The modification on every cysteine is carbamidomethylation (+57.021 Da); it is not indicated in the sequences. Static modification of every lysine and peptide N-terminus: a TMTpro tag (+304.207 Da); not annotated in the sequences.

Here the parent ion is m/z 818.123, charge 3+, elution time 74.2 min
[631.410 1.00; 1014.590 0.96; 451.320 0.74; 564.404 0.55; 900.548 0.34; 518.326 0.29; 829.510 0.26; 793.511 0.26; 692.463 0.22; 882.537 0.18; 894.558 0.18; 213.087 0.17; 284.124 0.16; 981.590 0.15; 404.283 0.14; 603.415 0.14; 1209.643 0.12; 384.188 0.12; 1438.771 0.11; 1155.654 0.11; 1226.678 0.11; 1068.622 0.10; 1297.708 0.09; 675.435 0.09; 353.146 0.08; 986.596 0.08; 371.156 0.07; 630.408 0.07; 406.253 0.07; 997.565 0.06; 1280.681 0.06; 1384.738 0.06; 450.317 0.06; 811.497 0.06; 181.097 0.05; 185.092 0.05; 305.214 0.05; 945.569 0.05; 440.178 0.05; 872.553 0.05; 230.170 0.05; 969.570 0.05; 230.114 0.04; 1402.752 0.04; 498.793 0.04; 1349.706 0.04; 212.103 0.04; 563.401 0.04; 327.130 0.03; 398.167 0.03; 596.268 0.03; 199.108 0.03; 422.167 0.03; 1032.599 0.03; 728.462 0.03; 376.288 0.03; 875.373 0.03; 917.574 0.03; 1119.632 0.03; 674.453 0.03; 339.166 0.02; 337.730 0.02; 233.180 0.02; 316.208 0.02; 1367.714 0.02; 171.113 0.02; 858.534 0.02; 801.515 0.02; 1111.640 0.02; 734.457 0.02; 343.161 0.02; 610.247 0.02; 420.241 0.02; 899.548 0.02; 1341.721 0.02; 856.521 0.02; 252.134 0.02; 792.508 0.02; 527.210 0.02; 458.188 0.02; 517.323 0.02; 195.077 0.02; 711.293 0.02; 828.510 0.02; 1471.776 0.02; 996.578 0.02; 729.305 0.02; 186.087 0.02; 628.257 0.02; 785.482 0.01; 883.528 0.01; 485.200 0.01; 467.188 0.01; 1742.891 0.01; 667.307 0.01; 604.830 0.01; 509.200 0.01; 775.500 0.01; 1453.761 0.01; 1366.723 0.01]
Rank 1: VNLPTANPDASSSTTQIK
Assignment confidence: 99%
Theoretical neutral mass: 2451.3466 Da | Matched intensity: 86% | Backbone bonds with an ion: 17 of 17 | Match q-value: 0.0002 | Source protein: Metabotropic glycine receptor (Gpr158, D4A6L0) | Position in protein: 977-994 | Taxon: Rattus norvegicus
Peak identities: 631.410 [b3], 1014.590 [b7], 451.320 [y1], 564.404 [y2], 900.548 [b6], 518.326 [b2], 829.510 [b5], 793.511 [y4], 692.463 [y3], 882.537 [b6-H2O], 894.558 [y5], 213.087 [PD internal], 284.124 [PDA internal], 981.590 [y6], 404.283 [b1], 603.415 [a3], 1209.643 [b9-NH3], 384.188 [PTAN internal], 1438.771 [y11], 1155.654 [y8], 1226.678 [b9], 1068.622 [y7], 1297.708 [b10], 675.435 [y3-NH3], 986.596 [a7], 371.156 [PDAS internal], 997.565 [b7-NH3], 1280.681 [b10-NH3], 1384.738 [b11], 811.497 [b5-H2O], 181.097 [PT-H2O internal], 185.092 [PD-CO internal], 305.214 [whole tag], 872.553 [a6], 230.114 [TQ internal], 212.103 [NP internal], 327.130 [NPD internal], 398.167 [ANPD internal], 596.268 [PTANPD internal], 199.108 [PT internal], 728.462 [b4], 376.288 [a1], 674.453 [y3-H2O], 1367.714 [b11-NH3], 171.113 [PT-CO internal], 801.515 [a5], 1111.640 [b8], 1341.721 [y10], 458.188 [PDASS internal], 1471.776 [b12], 996.578 [b7-H2O], 186.087 [AN internal], 883.528 [b6-NH3], 1742.891 [b15-H2O], 775.500 [y4-H2O], 1453.761 [b12-H2O], 1366.723 [b11-H2O]

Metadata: Species of origin: Rattus norvegicus. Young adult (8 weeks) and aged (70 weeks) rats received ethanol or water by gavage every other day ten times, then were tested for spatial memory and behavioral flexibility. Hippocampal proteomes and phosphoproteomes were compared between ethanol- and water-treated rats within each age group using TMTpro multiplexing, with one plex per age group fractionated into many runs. Experimental condition: material: hippocampus; time: young adult (8 weeks old at start); tmt mix: ethanol gavage and water gavage rats; fraction: 6. The digest was prepared with trypsin. Instrument | Q Exactive HF.